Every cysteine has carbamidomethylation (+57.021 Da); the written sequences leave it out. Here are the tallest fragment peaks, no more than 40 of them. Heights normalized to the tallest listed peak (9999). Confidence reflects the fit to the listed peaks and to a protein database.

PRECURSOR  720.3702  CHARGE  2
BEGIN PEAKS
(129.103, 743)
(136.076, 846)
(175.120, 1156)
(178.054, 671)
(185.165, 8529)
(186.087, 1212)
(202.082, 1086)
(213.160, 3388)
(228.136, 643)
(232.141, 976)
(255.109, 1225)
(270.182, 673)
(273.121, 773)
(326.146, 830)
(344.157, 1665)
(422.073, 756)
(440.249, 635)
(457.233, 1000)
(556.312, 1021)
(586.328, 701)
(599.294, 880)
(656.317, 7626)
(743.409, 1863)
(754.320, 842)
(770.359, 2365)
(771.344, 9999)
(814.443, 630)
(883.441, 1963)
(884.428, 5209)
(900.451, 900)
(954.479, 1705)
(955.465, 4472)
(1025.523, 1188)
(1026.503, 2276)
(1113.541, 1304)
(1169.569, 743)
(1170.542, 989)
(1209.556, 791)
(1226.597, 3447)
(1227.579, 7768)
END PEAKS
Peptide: VLGGSAAIDGGFYGR [0.99]
Modifications: none
Chemical formula: C64H98N18O20
Mass error: +3.7 ppm
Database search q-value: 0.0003
Protein match: Putative glucose-methanol-choline oxidoreductase, FAD/NAD(P)-binding domain-containing protein (RchiOBHm_Chr4g0439641, A0A2P6R2X6)
Location: 115-129
Neutral mass: 1438.726 Da
Stretches of unproven order: V1-L2, G11-Y13
Fragment annotation:
y1 175.120
y2 232.141
y5 599.294
y6 656.317
y7 771.344
y8 884.428
y9 955.465
y10 1026.503
y11 1113.541
y13 1227.579
b2 213.160
b3 270.182
b7 556.312
y7-NH3 754.320
a2 185.165
internal-GGS 202.082
internal-LGG 228.136
internal-GGSA 273.121
imm. Y 136.076

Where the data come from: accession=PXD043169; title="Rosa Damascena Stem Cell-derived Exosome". Derived from Rosa x damascena. Conditions of this sample: material: stem cell-derived exosome; extract: SDS-PAGE in-gel tryptic digest. Digestion of the proteins employed trypsin. MS used: Q Exactive.